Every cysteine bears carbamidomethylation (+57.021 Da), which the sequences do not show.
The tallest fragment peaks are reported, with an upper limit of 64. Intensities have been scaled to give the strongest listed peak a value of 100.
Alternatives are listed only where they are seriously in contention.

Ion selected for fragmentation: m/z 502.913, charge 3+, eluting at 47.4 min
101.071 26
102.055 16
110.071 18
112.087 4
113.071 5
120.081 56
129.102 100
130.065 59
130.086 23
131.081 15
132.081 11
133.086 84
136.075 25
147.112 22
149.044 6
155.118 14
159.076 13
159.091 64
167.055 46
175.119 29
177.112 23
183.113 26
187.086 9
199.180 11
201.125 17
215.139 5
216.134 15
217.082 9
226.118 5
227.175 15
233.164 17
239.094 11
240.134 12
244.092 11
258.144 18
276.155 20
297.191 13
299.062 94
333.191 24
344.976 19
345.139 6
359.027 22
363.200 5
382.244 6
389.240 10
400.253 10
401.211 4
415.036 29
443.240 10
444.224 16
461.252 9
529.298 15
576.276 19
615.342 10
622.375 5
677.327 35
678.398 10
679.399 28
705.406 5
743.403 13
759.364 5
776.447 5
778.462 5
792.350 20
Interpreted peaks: 147.11 y1 | 333.19 y2 | 461.25 y3 | 576.28 y4 | 677.33 y5 | 792.35 y6 | 159.08 b2 | 400.25 b4 | 529.30 b5 | 129.10 y1-H2O | 130.09 y1-NH3 | 443.24 y3-H2O | 444.22 y3-NH3 | 382.24 b4-H2O | 131.08 a2 | 345.14 internal TDQ | 101.07 Q immonium | 102.06 E immonium | 159.09 W immonium
Candidates:
  ASKIEWDTDQWK, 99%
Modifications: none
Formula: C68H99N17O22
Monoisotopic mass: 1505.7151 Da
Explained intensity: 34%
Bonds covered: 9 of 11
Observed mass: 1505.717 Da

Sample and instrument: The origin of the sample is Homo sapiens. Sample conditions: material: ejaculated spermatozoa. Protease: trypsin. Fragmentation mode: HCD.